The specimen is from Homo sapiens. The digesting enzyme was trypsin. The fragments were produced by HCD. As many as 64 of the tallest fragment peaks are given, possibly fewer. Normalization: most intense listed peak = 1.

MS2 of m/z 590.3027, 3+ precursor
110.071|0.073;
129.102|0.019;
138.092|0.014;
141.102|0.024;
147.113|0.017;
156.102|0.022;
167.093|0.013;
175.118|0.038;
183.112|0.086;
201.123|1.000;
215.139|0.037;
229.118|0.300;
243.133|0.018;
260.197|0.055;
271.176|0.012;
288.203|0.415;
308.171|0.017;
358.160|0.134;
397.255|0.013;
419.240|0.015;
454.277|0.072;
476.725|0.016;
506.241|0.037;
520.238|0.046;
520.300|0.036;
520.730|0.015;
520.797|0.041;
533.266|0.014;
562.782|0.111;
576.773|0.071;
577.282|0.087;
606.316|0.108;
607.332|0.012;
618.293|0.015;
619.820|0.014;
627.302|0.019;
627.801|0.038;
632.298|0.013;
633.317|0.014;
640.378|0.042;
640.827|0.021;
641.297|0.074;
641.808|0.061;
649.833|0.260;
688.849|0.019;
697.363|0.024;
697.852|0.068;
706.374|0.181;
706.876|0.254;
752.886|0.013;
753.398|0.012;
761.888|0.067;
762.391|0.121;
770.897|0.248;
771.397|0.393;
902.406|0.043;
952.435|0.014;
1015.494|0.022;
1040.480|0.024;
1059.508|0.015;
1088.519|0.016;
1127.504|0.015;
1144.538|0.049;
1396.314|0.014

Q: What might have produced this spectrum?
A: DLELSGDRGWSVGHLK (firm)

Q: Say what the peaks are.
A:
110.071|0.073 immonium H;
129.102|0.019 y1-H2O;
138.092|0.014 ?;
141.102|0.024 ?;
147.113|0.017 y1;
156.102|0.022 ?;
167.093|0.013 ?;
175.118|0.038 ?;
183.112|0.086 ?;
201.123|1.000 a2;
215.139|0.037 int(LE-CO);
229.118|0.300 b2;
243.133|0.018 int(LE);
260.197|0.055 y2;
271.176|0.012 ?;
288.203|0.415 ?;
308.171|0.017 int(GHL);
358.160|0.134 b3;
397.255|0.013 y3;
419.240|0.015 ?;
454.277|0.072 y4;
476.725|0.016 ?;
506.241|0.037 ?;
520.238|0.046 ?;
520.300|0.036 ?;
520.730|0.015 ?;
520.797|0.041 ?;
533.266|0.014 ?;
562.782|0.111 ?;
576.773|0.071 ?;
577.282|0.087 ?;
606.316|0.108 y11^2+;
607.332|0.012 ?;
618.293|0.015 ?;
619.820|0.014 ?;
627.302|0.019 ?;
627.801|0.038 ?;
632.298|0.013 ?;
633.317|0.014 ?;
640.378|0.042 y6;
640.827|0.021 y12-H2O^2+;
641.297|0.074 ?;
641.808|0.061 ?;
649.833|0.260 y12^2+;
688.849|0.019 ?;
697.363|0.024 y13-H2O^2+;
697.852|0.068 ?;
706.374|0.181 y13^2+;
706.876|0.254 y13^2+ isotope;
752.886|0.013 ?;
753.398|0.012 ?;
761.888|0.067 y14-H2O^2+;
762.391|0.121 y14-H2O^2+ isotope;
770.897|0.248 y14^2+;
771.397|0.393 y14^2+ isotope;
902.406|0.043 ?;
952.435|0.014 ?;
1015.494|0.022 ?;
1040.480|0.024 ?;
1059.508|0.015 ?;
1088.519|0.016 ?;
1127.504|0.015 ?;
1144.538|0.049 ?;
1396.314|0.014 ?

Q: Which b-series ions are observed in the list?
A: b2 and b3.